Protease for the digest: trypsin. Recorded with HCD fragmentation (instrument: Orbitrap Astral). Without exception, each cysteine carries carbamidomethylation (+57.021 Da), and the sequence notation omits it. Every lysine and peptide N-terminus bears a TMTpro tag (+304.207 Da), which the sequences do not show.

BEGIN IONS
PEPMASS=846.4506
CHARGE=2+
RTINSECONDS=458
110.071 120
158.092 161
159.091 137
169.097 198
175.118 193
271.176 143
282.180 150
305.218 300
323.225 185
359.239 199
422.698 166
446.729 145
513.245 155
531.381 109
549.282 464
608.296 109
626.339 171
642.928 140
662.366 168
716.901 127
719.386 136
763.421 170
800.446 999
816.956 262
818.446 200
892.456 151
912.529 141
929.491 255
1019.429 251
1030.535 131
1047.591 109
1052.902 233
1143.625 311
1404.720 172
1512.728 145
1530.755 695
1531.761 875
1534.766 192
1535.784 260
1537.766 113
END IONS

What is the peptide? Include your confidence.
EDITEPAICALR 99%

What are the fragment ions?
y(1)-NH3 158.092
y(1) 175.118
y(2)-NH3 271.176
PAI internal 282.180
y(3) 359.239
PAICA internal 513.245
b(2) 549.282
b(3) 662.366
b(4) 763.421
y(7) 800.446
b(5) 892.456
y(8) 929.491
y(9) 1030.535
y(10) 1143.625
b(10) 1404.720

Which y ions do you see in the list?
y1, y3, y7, y8, y9 and y10.

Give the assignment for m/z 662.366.
The ion b(3) gives the peak at m/z 662.366; it corresponds to the first 3 residues (EDI), charge 1+.

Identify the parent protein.
Catenin beta-1 (CTNNB1, P35222), residues 458 to 469.